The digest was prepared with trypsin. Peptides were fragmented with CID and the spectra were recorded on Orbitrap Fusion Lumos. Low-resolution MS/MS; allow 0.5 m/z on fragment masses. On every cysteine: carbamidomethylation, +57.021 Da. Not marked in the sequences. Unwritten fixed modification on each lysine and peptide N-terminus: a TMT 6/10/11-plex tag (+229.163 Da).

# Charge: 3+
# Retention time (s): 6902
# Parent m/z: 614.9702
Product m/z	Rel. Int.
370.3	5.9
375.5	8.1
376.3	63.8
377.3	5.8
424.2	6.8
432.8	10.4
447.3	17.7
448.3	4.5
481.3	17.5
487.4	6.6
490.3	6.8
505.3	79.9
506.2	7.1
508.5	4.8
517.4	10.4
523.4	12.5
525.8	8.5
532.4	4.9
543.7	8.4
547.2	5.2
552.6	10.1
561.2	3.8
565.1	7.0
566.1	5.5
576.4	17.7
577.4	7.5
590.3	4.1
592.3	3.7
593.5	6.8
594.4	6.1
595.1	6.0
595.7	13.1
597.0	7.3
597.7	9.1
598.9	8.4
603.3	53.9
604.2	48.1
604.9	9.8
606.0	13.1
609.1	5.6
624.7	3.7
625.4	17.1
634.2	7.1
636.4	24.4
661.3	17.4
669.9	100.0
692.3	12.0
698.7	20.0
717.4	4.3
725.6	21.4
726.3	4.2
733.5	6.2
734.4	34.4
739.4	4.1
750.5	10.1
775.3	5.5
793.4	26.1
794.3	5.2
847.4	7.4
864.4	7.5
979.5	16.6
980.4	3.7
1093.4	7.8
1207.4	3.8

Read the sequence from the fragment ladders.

A precursor at m/z 614.9702 with charge 3+ means a neutral mass of 1841.889 Da.

From the C-terminus, the y series, with water plus one proton (19.018) as its origin:
y1 376.3: +357.3 = K(+229.16)
y2 505.3: +129.0 = E
y3 636.4: +131.1 = M
y4 750.5: +114.1 = N
y5 864.4: +113.9 = N
Last y ion to whole peptide (MH+): 978.5 = a gap that this step does not resolve

b-ion ladder, read starting at the N-terminus, from a single proton (1.007):
b(n) 561.2: +560.2 = a gap that this step does not resolve
b(n) 692.3: +131.1 = M
b(n) 793.4: +101.1 = T
b(n) 979.5: +186.1 = W
b(n) 1093.4: +113.9 = N
b(n) 1207.4: +114.0 = N
From the final b ion to the whole peptide (MH+ minus water): 617.5 = a gap that this step does not resolve

Partial sequence: [560.2]MTWNNMEK.

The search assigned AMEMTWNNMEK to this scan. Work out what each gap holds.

560.2 = [TMT6plex]-AME (calculated 560.283)
The peptide's calculated mass is 1841.888 Da.

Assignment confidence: 99%
Labelled peaks: y(1) 376.3, y(1) iso1 377.3, y(5)++ 432.8, b(6)-H2O++ 481.3, y(2)-H2O 487.4, b(6)++ 490.3, y(2) 505.3, y(2) iso1 506.2, y(6)++ 525.8, b(3) 561.2, y(7)++ 576.4, y(3) 636.4, b(9)++ 669.9, b(4) 692.3, b(10)-H2O++ 725.6, y(4)-NH3 733.5, b(10)++ 734.4, y(4) 750.5, b(5)-H2O 775.3, b(5) 793.4, b(5) iso1 794.3, y(5)-NH3 847.4, y(5) 864.4, b(6) 979.5, b(6) iso1 980.4, b(7) 1093.4, b(8) 1207.4